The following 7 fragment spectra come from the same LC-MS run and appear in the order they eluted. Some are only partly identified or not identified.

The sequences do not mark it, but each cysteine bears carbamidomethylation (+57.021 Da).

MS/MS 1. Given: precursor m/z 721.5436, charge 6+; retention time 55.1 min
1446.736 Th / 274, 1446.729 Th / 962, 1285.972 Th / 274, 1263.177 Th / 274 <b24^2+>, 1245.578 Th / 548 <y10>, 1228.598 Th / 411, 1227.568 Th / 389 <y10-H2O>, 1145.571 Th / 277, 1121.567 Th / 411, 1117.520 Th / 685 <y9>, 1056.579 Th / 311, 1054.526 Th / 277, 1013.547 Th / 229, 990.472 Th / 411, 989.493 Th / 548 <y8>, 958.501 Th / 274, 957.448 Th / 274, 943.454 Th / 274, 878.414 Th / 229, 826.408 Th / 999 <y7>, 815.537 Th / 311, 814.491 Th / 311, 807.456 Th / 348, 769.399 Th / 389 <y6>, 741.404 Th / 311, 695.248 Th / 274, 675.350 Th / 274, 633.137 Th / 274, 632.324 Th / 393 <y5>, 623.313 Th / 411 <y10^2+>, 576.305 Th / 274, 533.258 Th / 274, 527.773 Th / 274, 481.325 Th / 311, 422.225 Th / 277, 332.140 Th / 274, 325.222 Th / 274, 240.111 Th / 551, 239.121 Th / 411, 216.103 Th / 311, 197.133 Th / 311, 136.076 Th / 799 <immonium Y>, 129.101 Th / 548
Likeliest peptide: EATIPGHLNSYTIKGLKPGVVYEGQLISIQQYGHQEVTR (60%)
Observed mass: 4323.218 Da

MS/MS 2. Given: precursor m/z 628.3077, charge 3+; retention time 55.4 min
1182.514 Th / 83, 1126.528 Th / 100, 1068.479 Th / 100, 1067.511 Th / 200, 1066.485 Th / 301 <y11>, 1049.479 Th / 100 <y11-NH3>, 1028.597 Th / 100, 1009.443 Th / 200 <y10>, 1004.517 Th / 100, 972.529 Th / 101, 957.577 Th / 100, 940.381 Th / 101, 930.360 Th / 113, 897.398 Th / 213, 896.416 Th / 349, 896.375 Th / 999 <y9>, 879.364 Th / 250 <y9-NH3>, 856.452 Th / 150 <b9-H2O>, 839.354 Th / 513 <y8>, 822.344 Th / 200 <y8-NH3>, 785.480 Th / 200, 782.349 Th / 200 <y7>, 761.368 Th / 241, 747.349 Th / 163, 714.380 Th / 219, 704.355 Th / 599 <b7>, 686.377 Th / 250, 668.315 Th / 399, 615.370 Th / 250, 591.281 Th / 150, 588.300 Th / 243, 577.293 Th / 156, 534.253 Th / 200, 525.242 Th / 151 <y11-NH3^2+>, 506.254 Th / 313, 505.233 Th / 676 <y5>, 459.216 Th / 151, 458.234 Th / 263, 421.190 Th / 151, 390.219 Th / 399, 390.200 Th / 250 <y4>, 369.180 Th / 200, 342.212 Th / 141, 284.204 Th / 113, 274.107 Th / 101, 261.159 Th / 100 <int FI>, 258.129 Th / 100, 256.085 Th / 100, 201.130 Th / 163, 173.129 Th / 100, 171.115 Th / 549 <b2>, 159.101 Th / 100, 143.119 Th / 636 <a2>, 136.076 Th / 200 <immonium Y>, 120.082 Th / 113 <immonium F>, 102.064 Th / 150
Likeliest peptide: AVIGSEFIGIGGNYDGTGR (90%)
Error: -11.0 ppm
Matched intensity: 48%
Observed mass: 1881.901 Da

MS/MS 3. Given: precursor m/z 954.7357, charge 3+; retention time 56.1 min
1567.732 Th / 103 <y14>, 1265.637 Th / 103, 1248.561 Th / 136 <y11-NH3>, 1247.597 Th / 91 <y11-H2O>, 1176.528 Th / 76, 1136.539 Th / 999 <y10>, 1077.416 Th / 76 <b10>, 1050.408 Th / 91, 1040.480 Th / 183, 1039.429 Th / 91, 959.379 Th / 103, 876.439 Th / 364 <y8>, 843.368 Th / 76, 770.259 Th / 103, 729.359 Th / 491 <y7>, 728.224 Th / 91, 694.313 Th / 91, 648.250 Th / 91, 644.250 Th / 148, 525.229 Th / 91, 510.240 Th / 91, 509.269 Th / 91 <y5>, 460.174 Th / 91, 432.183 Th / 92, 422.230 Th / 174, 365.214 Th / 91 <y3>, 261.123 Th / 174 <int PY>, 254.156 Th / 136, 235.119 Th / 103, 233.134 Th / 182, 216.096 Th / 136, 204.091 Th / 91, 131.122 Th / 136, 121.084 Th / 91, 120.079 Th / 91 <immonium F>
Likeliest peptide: LCAGTGENNCAFSSQEPYFGYSGAFK (90%)
Error: -7.3 ppm
Matched intensity: 50%
Observed mass: 2861.185 Da

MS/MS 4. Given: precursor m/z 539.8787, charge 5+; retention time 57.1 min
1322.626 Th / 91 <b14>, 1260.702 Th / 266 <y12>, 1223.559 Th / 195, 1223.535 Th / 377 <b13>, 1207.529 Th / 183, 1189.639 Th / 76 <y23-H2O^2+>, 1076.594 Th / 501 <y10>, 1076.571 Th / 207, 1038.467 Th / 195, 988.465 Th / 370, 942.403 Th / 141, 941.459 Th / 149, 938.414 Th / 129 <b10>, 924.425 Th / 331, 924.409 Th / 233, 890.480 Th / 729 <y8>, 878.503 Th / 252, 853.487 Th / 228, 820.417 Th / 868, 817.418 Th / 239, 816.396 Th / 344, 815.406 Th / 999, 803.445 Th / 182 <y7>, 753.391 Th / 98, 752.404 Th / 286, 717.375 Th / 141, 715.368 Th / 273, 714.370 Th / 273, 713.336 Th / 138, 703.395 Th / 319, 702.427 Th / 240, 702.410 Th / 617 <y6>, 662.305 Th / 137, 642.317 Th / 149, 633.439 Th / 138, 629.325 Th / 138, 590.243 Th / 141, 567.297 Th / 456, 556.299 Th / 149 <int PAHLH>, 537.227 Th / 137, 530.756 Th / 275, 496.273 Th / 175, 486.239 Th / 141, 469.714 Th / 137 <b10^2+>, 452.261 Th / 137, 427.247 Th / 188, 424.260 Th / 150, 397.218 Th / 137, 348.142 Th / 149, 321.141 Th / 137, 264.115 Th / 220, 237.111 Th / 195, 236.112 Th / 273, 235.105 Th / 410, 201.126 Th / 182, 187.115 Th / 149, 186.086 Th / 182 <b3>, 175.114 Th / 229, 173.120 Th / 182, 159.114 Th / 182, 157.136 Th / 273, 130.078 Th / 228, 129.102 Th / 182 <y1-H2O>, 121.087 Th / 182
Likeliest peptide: GGANPGFHEAIGDVLALSVSTPAHLHK (90%)
Error: -11.4 ppm
Matched intensity: 23%
Observed mass: 2694.357 Da

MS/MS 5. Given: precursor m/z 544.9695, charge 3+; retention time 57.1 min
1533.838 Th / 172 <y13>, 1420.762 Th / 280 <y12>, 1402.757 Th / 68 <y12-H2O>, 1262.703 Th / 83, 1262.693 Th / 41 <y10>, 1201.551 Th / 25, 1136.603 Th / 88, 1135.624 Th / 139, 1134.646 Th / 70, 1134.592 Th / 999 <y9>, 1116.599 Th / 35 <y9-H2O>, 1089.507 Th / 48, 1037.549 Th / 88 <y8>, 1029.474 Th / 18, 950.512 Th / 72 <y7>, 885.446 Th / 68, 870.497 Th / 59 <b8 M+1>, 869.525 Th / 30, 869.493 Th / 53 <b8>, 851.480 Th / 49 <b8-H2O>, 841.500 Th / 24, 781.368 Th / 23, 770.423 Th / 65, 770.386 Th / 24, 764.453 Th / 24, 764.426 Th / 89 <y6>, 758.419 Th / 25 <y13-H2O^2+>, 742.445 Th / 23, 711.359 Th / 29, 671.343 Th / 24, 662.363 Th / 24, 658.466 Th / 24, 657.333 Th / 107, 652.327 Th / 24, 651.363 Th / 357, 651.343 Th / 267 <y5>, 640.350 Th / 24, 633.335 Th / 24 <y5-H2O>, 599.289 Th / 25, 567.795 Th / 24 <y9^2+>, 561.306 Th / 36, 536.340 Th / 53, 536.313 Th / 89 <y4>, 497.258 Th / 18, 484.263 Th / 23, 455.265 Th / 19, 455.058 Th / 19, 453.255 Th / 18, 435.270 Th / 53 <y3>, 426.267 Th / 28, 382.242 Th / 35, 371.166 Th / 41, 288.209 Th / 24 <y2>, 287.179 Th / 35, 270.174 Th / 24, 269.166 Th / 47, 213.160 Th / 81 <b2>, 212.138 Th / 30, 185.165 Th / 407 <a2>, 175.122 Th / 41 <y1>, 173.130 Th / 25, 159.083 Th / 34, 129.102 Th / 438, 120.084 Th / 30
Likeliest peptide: VLGTKPSWIDTFIR (99%)
Error: -10.3 ppm
Matched intensity: 57%
Observed mass: 1631.887 Da

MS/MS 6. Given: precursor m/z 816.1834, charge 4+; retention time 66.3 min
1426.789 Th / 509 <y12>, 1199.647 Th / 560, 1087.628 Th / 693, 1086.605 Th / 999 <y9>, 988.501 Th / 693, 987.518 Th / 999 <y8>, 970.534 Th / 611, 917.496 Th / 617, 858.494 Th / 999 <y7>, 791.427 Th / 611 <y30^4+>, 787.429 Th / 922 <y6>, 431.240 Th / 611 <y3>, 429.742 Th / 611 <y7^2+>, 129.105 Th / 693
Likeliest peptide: VPGTSTSATLTGLTRGATYNIIVEALKDQQR (60%)
Observed mass: 3260.704 Da

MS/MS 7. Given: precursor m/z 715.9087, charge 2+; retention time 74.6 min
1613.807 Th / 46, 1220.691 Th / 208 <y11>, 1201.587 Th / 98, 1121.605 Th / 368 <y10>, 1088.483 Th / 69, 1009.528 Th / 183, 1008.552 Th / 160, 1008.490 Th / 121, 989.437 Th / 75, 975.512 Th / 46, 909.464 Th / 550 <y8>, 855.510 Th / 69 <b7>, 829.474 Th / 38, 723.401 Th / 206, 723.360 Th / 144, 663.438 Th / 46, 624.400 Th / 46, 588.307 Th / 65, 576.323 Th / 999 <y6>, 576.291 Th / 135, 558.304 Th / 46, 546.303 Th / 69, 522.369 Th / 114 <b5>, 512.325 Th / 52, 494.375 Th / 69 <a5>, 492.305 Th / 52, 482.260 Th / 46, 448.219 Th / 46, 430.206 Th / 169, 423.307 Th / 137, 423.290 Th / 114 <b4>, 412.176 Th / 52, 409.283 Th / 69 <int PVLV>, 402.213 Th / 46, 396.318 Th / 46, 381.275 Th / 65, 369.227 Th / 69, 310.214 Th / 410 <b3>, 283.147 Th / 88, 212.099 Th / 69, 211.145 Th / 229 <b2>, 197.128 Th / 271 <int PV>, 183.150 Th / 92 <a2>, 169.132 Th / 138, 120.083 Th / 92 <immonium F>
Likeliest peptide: LPVLVWFPGGAFK (90%)
Error: -6.5 ppm
Matched intensity: 58%
Observed mass: 1429.803 Da

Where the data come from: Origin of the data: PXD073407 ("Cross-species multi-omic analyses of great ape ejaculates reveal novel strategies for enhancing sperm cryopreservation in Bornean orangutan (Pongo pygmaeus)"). Species listed for the study: Pan troglodytes and Pongo pygmaeus. The sample: material: seminal plasma. Cleaved with trypsin. The data come from Orbitrap Fusion.